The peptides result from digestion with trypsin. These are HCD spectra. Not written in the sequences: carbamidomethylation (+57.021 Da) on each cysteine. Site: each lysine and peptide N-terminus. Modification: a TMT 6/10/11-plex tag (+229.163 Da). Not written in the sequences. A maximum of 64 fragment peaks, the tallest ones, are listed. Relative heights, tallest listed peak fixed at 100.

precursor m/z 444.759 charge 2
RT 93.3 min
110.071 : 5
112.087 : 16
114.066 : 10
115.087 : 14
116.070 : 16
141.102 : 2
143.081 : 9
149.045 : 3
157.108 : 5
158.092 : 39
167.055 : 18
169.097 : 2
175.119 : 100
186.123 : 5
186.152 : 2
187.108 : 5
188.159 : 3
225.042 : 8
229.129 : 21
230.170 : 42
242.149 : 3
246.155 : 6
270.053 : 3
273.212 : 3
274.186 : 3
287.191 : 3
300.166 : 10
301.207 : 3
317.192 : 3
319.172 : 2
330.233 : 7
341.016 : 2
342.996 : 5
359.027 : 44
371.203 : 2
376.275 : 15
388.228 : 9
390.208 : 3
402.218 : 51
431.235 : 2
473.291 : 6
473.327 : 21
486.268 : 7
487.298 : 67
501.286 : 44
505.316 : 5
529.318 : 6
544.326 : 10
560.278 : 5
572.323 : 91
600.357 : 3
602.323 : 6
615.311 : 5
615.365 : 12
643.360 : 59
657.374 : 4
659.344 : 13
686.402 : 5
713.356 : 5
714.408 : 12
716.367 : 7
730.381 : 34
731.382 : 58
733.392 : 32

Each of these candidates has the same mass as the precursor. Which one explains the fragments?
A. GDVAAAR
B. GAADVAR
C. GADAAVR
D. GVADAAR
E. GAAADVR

The answer is A. Matched ions (b and y): 11 for A, 6 for B, 5 for C, 8 for D and 5 for E.

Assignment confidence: 0.99
Explained peaks: 112.087 (imm(R-NH3)), 115.087 (internal-AA-CO), 143.081 (internal-AA), 157.108 (y1-H2O), 158.092 (y1-NH3), 175.119 (y1), 229.129 (y2-NH3), 230.170 (tag ion), 242.149 (internal-VAA), 246.155 (y2), 287.191 (b1), 300.166 (y3-NH3), 317.192 (y3), 371.203 (y4-NH3), 388.228 (y4), 402.218 (b2), 473.291 (a3), 487.298 (y5), 501.286 (b3), 544.326 (a4), 572.323 (b4), 602.323 (y6), 615.365 (a5), 643.360 (b5)